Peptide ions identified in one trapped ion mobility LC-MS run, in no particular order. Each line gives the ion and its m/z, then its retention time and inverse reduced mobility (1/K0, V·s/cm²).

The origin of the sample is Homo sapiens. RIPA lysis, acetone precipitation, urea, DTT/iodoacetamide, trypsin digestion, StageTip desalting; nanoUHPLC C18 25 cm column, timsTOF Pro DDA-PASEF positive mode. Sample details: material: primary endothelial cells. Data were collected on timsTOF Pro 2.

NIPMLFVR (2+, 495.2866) RT 47.7 min; 1/K0 = 0.819
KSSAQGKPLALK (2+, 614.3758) RT 8.1 min; 1/K0 = 0.909
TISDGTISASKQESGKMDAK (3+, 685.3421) RT 11.1 min; 1/K0 = 0.949
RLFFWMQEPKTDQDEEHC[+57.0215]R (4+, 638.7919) RT 35.1 min; 1/K0 = 0.882
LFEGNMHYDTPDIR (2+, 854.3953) RT 29.8 min; 1/K0 = 1.077
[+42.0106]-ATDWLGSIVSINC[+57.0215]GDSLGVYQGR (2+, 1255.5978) RT 62.3 min; 1/K0 = 1.355
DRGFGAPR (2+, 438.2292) RT 8.5 min; 1/K0 = 0.776
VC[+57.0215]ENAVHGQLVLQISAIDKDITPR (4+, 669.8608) RT 47.7 min; 1/K0 = 0.936
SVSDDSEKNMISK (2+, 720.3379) RT 10.0 min; 1/K0 = 0.973
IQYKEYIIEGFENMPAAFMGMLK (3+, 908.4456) RT 62.4 min; 1/K0 = 0.980
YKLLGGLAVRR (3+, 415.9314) RT 23.5 min; 1/K0 = 0.750
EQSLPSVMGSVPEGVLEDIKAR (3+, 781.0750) RT 54.5 min; 1/K0 = 1.015
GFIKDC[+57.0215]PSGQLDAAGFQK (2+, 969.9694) RT 28.1 min; 1/K0 = 1.131
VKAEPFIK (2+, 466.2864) RT 14.8 min; 1/K0 = 0.815
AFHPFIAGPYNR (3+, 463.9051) RT 30.3 min; 1/K0 = 0.730
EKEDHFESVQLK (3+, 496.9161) RT 14.4 min; 1/K0 = 0.771
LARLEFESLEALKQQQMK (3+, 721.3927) RT 38.7 min; 1/K0 = 0.977
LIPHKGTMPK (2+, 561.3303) RT 8.5 min; 1/K0 = 0.890
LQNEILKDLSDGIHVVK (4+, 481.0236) RT 47.6 min; 1/K0 = 0.764
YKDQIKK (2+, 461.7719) RT 2.8 min; 1/K0 = 0.771
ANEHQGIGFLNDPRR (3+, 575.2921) RT 19.1 min; 1/K0 = 0.845
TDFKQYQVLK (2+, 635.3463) RT 21.3 min; 1/K0 = 0.952
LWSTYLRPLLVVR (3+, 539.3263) RT 55.0 min; 1/K0 = 0.821
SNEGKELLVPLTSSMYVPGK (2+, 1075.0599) RT 46.7 min; 1/K0 = 1.190
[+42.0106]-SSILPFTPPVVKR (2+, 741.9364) RT 53.5 min; 1/K0 = 0.985
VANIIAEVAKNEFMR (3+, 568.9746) RT 50.8 min; 1/K0 = 0.823
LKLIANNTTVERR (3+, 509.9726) RT 14.8 min; 1/K0 = 0.791
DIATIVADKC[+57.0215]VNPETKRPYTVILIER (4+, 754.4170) RT 43.6 min; 1/K0 = 0.953